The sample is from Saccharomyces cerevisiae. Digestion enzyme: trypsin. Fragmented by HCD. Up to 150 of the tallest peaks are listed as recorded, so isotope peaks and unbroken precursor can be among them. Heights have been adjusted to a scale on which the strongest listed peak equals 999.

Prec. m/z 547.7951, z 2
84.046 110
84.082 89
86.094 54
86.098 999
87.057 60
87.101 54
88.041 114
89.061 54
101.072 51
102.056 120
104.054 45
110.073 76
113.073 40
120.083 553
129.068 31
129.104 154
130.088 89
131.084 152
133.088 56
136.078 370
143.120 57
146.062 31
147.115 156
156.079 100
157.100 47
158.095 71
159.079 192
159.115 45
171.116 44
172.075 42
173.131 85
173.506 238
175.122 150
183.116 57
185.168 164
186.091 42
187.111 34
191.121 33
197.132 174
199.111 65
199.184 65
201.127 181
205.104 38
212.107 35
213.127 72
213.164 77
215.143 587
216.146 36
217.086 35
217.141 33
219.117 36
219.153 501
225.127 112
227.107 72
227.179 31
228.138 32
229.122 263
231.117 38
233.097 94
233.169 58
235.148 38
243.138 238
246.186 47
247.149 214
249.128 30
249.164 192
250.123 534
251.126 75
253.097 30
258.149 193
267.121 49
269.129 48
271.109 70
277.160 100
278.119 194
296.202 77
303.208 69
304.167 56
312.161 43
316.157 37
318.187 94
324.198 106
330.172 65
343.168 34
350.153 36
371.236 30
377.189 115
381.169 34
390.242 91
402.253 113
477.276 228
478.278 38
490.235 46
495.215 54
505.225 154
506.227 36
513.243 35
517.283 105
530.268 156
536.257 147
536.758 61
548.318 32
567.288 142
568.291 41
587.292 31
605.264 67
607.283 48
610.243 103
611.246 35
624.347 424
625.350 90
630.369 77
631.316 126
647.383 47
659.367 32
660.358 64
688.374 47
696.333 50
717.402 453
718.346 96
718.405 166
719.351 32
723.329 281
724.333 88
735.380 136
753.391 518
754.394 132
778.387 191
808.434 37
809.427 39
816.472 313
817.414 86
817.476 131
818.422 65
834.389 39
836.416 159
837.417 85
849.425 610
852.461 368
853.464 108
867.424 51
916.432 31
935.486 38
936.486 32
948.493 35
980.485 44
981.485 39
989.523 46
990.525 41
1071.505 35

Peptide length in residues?
Residues: 10.

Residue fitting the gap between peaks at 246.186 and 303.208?
The spacing comes out at 57.022. That corresponds to glycine (G), residue mass 57.021.

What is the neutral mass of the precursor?
By the relation M = (m/z − 1.00728) × 2, M is 1093.576 Da.

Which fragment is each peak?
147.115,y1
246.186,y2
303.208,y3
390.242,y4
477.276,y5
624.347,y6
753.391,y7
852.461,y8
243.138,b2
948.493,b9
129.104,y1-H2O
130.088,y1-NH3
304.167,y6-NH3++
735.380,y7-H2O
225.127,b2-H2O
324.198,b3-H2O
102.056,a1
215.143,a2
84.046,immonium E-H2O
84.082,immonium K-NH3
86.098,immonium L/I
120.083,immonium F
87.101,immonium L/I isotope
216.146,a2 isotope
478.278,y5 isotope
625.350,y6 isotope
754.394,y7 isotope
853.464,y8 isotope

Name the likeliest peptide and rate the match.
ELVEFSSGVK - 99%

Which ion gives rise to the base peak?
The ion immonium L/I gives the peak at m/z 86.098; it corresponds to the immonium ion of leucine or isoleucine.

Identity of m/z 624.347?
The annotation at m/z 624.347 is y6, which stands for the last 6 residues (FSSGVK), charge 1+.